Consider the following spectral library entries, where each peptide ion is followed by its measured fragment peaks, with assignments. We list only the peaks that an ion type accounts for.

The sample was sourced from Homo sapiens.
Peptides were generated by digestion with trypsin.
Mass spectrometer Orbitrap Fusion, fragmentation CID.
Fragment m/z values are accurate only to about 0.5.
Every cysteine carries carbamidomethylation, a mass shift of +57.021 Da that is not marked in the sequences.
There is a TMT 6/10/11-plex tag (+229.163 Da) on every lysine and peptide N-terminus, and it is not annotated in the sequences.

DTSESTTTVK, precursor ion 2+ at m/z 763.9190
376.26 : 100 <y1>
754.86 : 97 <p-H2O++>
865.53 : 73 <y6>
662.37 : 73 <b4>
345.17 : 47 <b1>
1182.65 : 46 <y9>
677.50 : 45 <y4>
1133.53 : 41 <b9-H2O>
576.42 : 40 <y3>
1151.56 : 38 <b9>
1081.65 : 37 <y8>
475.42 : 33 <y2>
1052.49 : 30 <b8>
749.36 : 30 <b5>
1082.59 : 30 <y8 isotope>
994.61 : 28 <y7>
1034.50 : 28 <b8-H2O>
731.30 : 25 <b5-H2O>
850.45 : 23 <b6>
533.35 : 22 <b3>
778.52 : 22 <y5>
951.49 : 21 <b7>
446.25 : 21 <b2>
377.24 : 17 <y1 isotope>
663.44 : 17 <b4 isotope>
634.39 : 16 <a4>
866.52 : 15 <y6 isotope>
995.78 : 15 <y7 isotope>
ID confidence: confident

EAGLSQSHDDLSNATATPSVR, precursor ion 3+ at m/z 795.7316
635.41 : 100 <b10++>
692.03 : 73 <b11++>
1003.47 : 67 <y10>
964.66 : 66 <b17++>
827.85 : 62 <b14++>
577.80 : 57 <b9++>
955.63 : 48 <b17-H2O++>
731.33 : 40 <y7>
458.18 : 36 <y4>
916.53 : 33 <y9>
878.47 : 29 <b15++>
902.43 : 29 <b7>
1231.60 : 26 <y12>
726.31 : 25 <b12-H2O++>
626.47 : 24 <b10-H2O++>
819.03 : 23 <b14-H2O++>
630.43 : 20 <y6>
559.09 : 19 <y11++ or y5>
783.32 : 18 <b13-H2O++>
687.28 : 17 <b5>
917.59 : 17 <y9 isotope>
1004.63 : 16 <y10 isotope>
1106.26 : 16 <b20++>
1116.49 : 16 <y11>
735.42 : 15 <b12++>
600.29 : 13 <b4>
1014.24 : 13 <y20++>
1346.71 : 12 <y13>
ID confidence: confident

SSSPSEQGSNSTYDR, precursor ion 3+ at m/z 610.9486
495.34 : 100 <b8++>
473.30 : 71 <b3-H2O>
899.38 : 70 <y8>
538.77 : 66 <b9++>
639.44 : 59 <b11++>
491.30 : 53 <b3>
804.40 : 51 <b6>
641.32 : 45 <y5>
514.42 : 45 <y9++>
554.24 : 39 <y4>
587.02 : 39 <b10-H2O++>
466.70 : 37 <b7++>
675.38 : 37 <b5>
755.35 : 34 <y6>
842.37 : 32 <y7>
505.42 : 31 <y9-H2O++>
762.47 : 29 <b13-H2O++>
441.32 : 29 <y8-H2O++>
881.35 : 28 <y8-H2O>
453.26 : 25 <y3>
900.39 : 24 <y8 isotope>
932.45 : 20 <b7>
457.78 : 20 <b7-H2O++>
290.16 : 20 <y2>
642.32 : 18 <y5 isotope>
595.86 : 17 <b10++>
1027.43 : 17 <y9>
376.27 : 13 <a2>
555.20 : 12 <y4 isotope>
474.33 : 12 <b3-H2O isotope>
756.46 : 11 <y6 isotope>
805.36 : 11 <b6 isotope>
657.37 : 11 <b5-H2O>
825.35 : 11 <y7-NH3>
450.20 : 10 <y8++>
ID confidence: confident

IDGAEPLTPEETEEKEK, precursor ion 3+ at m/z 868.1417
944.70 : 100 <y12++>
673.11 : 78 <y13+++>
1073.28 : 73 <y15++>
715.42 : 72 <b5>
458.31 : 56 <b2>
788.82 : 52 <y9++>
1114.29 : 28 <b16++>
1576.86 : 26 <y9>
1130.74 : 26 <y16++>
716.40 : 24 <b5 isotope>
839.68 : 22 <y10++>
376.29 : 20 <y1>
675.98 : 20 <y7++>
586.39 : 20 <b4>
1026.61 : 19 <b8>
611.49 : 19 <y6++>
431.95 : 16 <y3++>
925.53 : 15 <b7>
558.35 : 13 <a4>
496.35 : 12 <y4++>
1027.66 : 11 <b8 isotope>
1577.97 : 11 <y9 isotope>
343.28 : 11 <b1>
991.60 : 10 <y4>
687.39 : 9 <a5>
ID confidence: confident

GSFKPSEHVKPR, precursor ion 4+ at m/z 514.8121
596.48 : 100 <b7++>
433.39 : 99 <y5++>
595.80 : 43 <b10+++>
628.23 : 31 <b11+++>
590.11 : 22 <y8++>
439.74 : 18 <b4++>
272.16 : 9 <y2>
ID confidence: confident